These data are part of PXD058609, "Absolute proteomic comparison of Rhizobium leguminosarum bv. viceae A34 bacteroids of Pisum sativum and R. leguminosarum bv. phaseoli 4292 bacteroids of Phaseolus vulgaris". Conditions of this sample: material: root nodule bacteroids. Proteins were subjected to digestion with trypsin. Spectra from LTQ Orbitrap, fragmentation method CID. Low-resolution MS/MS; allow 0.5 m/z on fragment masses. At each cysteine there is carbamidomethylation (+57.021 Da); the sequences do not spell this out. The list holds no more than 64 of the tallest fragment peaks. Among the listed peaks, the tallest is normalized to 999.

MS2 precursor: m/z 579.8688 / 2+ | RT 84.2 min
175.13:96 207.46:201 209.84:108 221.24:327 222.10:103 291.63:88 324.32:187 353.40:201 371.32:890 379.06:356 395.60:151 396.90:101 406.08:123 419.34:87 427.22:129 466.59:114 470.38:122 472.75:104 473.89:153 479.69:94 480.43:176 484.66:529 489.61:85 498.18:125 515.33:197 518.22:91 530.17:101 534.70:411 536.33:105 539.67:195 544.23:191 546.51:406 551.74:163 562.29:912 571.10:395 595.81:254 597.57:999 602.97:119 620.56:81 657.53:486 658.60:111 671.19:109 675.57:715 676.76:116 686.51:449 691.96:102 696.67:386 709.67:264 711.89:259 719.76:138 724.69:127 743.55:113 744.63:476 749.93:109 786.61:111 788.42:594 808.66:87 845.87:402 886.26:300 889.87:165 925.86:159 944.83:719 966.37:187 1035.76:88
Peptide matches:
1) TLVTFIIPVR (0.99)
PTMs: none
Monoisotopic mass: 1157.7172 Da
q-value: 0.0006
Observed mass: 1157.723 Da
Peak assignments: 597.57: y5; 562.29: b5; 371.32: y3; 944.83: y8; 675.57: b6; 788.42: b7; 484.66: y4; 657.53: b6-18; 744.63: y6; 845.87: y7; 571.10: precursor-18^2; 353.40: y3-18; 676.76: b6+i; 658.60: b6-18+i; 175.13: y1